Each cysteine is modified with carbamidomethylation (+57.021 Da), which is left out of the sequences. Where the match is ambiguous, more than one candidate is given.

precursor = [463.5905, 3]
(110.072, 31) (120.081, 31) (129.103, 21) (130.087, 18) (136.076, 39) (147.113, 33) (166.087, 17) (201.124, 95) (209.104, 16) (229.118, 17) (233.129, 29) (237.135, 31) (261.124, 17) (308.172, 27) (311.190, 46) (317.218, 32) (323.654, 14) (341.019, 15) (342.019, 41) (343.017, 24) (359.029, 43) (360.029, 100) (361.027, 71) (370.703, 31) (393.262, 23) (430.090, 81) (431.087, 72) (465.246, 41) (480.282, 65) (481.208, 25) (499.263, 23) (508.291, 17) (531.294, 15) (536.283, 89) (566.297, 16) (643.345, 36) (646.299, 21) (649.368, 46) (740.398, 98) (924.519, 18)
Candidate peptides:
* DLVHAIPYYGIK - 99%
Chemical formula: C67H101N15O17
Precursor error: -0.2 ppm
Explained intensity: 58%
Bond coverage: 9 of 11
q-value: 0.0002
Source protein: Aconitate hydratase B (VC_0604, Q9KUB8)
Protein positions: 548-559
Fragment assignments:
147.113: y1 +K
317.218: y3 +GI
480.282: y4 +Y
643.345: y5 +Y
740.398: y6 +P
370.703: y6^2
924.519: y8 +AI
531.294: y9^2 +H
229.118: b2 +DL
465.246: b4 +VH
233.129: b4^2
536.283: b5 +A
649.368: b6 +I
129.103: y1-H2O
130.087: y1-NH3
201.124: a2
508.291: a5
209.104: HA internal
237.135: VH internal
261.124: PY internal
308.172: VHA internal
481.208: PYYG internal
110.072: H immonium
136.076: Y immonium

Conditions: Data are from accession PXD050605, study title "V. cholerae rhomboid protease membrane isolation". Species of origin: Vibrio cholerae O1 biovar El Tor str. N16961. Recorded for this sample: strain: N16961; material: membrane fraction; fraction: gel band 10. Proteins were proteolysed with trypsin. Spectra were acquired on Orbitrap Fusion Lumos.